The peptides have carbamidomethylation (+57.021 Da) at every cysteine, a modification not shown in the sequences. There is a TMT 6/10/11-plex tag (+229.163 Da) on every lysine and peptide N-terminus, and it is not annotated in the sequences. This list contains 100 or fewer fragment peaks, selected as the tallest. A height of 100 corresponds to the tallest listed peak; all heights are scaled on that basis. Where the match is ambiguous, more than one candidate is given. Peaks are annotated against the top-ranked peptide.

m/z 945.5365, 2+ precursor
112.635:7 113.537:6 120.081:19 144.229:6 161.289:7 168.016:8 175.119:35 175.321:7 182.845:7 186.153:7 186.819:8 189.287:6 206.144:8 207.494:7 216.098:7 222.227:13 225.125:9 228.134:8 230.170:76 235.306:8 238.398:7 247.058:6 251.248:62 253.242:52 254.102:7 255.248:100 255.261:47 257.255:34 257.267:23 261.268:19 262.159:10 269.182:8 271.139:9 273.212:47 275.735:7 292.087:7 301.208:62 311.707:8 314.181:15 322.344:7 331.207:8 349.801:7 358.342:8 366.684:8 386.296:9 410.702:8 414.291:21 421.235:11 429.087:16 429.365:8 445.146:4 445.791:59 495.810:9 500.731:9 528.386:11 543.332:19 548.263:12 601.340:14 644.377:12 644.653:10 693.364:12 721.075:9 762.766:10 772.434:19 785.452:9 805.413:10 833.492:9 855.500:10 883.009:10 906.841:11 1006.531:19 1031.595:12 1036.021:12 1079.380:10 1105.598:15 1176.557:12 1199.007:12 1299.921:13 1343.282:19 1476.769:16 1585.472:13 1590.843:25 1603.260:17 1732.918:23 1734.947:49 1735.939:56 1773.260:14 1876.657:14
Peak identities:
mz,ion
120.081,imm(F)
175.119,y1
230.170,whole tag
271.139,AAQ internal
273.212,a1
301.208,b1
314.181,y3-NH3
331.207,y3
386.296,a2
414.291,b2
543.332,b3
601.340,y6
644.377,b4
772.434,b5
785.452,y8
1006.531,b7
1031.595,y10
1105.598,b8
1476.769,y14
Putative peptide: AIETQSFVLAAAQVGR (confidence 99%)
Modifications: only the fixed ones; Elemental formula: C81[13C]4H141N22[15N]O25; Calculated mass: 1889.0574 Da; Bonds covered: 11 of 15; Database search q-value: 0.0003

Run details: The sample was taken from Cyprinodon variegatus. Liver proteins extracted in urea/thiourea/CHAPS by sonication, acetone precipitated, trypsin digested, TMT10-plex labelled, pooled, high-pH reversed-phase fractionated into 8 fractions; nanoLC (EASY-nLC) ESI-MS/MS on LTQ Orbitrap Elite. Sample details: run type: fraction series; material: liver; sex: male; TMT mix: 5 ethinyl estradiol 100 ng/L pools and 5 solvent control (DMSO) pools; time: 7 days exposure. Proteins were subjected to digestion with trypsin. MS instrument: LTQ Orbitrap Elite.